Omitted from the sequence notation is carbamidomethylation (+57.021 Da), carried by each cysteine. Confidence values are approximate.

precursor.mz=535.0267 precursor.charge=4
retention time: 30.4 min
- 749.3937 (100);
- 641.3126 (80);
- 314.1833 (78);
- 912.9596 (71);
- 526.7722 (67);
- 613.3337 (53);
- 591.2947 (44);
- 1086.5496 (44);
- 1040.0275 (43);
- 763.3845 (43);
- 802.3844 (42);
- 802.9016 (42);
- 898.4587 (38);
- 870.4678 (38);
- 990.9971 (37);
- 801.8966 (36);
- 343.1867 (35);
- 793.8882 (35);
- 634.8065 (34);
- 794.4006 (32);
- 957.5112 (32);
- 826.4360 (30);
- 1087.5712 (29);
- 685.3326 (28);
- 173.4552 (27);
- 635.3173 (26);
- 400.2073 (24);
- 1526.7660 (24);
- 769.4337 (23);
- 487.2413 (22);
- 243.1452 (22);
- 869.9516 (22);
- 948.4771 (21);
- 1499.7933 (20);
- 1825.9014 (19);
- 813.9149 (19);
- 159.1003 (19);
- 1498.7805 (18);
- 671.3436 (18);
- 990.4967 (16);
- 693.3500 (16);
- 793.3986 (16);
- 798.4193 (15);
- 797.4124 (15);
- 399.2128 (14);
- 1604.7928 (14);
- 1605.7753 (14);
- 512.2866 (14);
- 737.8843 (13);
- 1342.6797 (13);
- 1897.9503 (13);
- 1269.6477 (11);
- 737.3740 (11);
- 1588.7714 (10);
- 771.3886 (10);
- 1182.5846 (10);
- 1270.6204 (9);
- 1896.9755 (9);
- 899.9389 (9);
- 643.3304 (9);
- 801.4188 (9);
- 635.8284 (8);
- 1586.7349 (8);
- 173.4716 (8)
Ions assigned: 749.3937 c14^2; 641.3126 z7; 314.1833 c3; 912.9596 z18^2; 526.7722 z11^2; 613.3337 c6; 591.2947 z12^2; 1086.5496 c10; 763.3845 z15^2; 898.4587 c18^2; 870.4678 c8; 990.9971 c20^2 isotope; 343.1867 z3; 634.8065 z13^2; 957.5112 c9; 826.4360 c16^2; 685.3326 z14^2; 400.2073 z4; 1526.7660 z15+H; 769.4337 c7; 487.2413 z5; 243.1452 c2; 869.9516 c17^2; 948.4771 z19^2; 813.9149 z16^2; 159.1003 z1; 671.3436 c13^2; 990.4967 c20^2; 798.4193 z8+H; 797.4124 z8; 399.2128 z8^2; 512.2866 c5; 1182.5846 z12+H; 635.8284 c12^2
Suggested sequence: QPATPTRTSESPARGPSGSPR, 99%
PTMs: none
Formula: C87H145N31O32
Monoisotopic mass: 2136.0672 Da
Precursor mass error: +4.9 ppm
Share of listed intensity explained: 67%
Bonds covered: 15 of 20
Measured neutral mass: 2136.078 Da

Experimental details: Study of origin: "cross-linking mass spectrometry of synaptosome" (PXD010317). The sample was prepared from Mus musculus. Experimental condition: run type: fraction series; strain: C57BL/6; material: cerebellum; extract: synaptosome fraction; treatment: DSSO cross-linking; fraction: SCX fraction 18. The peptides result from digestion with trypsin. Fragmentation was carried out by ETD, with LTQ Orbitrap Elite as the instrument.